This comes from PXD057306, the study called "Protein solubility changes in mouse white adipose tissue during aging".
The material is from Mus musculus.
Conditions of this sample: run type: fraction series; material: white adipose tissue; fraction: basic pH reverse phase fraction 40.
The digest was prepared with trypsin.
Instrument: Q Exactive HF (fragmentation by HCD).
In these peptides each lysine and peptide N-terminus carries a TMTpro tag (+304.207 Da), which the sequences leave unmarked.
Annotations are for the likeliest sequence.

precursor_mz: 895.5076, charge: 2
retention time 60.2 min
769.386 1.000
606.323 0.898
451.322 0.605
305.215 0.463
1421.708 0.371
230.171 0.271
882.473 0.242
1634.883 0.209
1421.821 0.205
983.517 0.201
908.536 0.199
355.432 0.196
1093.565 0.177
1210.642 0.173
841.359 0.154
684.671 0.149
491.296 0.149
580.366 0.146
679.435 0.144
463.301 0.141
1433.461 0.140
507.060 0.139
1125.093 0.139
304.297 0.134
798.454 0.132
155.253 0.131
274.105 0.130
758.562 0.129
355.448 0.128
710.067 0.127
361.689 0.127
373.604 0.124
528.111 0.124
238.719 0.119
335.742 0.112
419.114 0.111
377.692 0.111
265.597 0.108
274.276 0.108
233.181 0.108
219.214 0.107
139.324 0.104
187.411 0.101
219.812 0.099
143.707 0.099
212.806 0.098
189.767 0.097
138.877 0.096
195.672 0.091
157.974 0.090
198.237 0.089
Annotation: 451.322 is y1; 580.366 is y2; 679.435 is y3; 908.536 is y5; 491.296 is b1; 606.323 is b2; 769.386 is b3; 882.473 is b4; 983.517 is b5; 1210.642 is b7; 1093.565 is b6-H2O; 463.301 is a1; 305.215 is tag ion
Top hit: WDYLTQVEK (prob. 99%)
PTMs: only the fixed ones
Elemental formula: C71[13C]14H130N14[15N]4O23
Share of listed intensity explained: 47%
Bonds covered: 8 of 8
Source protein: Calcyclin-binding protein (Cacybp, Q9CXW3)
Residues: 164-172
Species: Mus musculus
Residues the ladder does not order: none